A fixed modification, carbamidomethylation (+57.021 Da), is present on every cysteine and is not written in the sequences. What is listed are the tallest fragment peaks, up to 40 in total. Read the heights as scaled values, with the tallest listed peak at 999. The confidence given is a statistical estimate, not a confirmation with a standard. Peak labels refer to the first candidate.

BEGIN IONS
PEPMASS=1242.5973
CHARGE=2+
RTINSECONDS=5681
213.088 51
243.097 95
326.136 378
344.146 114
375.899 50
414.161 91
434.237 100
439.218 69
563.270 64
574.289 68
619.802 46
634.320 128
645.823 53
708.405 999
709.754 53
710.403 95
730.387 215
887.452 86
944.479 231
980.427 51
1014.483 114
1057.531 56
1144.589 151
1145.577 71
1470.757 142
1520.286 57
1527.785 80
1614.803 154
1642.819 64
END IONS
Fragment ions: 243.097 b2; 326.136 b3-H2O; 344.146 b3; 414.161 PGSGD internal; 434.237 y4; 439.218 b4-H2O; 563.270 y5; 634.320 y6; 887.452 y9; 944.479 y10; 1014.483 y23++; 1144.589 y12; 1470.757 y16; 1527.785 y17; 1614.803 y18
Best hit: (ac)-AETLPGSGDSGPGTASLGPGVAETGTR [0.90]
Monoisotopic mass: 2483.1776 Da; Error: +1.0 ppm; Explained intensity: 51%; Cleavages seen: 12 of 26; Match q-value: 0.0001; Protein: Scaffold attachment factor B2 (SAFB2, Q14151); Protein positions: 2-28

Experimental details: The biological material was derived from Homo sapiens. The study asks how the spirocyclic dimer SpiD3 kills chronic lymphocytic leukemia cells. For this dataset, a CLL cell line was incubated with an alkyne-tagged analog of the compound, and lysates were click-labelled with biotin azide. Bound proteins were enriched on streptavidin and identified by LC-MS/MS to map covalent protein targets. Recorded for this sample: strain: OSU-CLL; material: cells; treatment: alkyne-tagged analog 19; time: 2 h; extract: click-chemistry biotin azide streptavidin pull-down, tryptic digest. Proteins were subjected to digestion with trypsin. The spectra come from Orbitrap Fusion Lumos, and fragmentation was by HCD.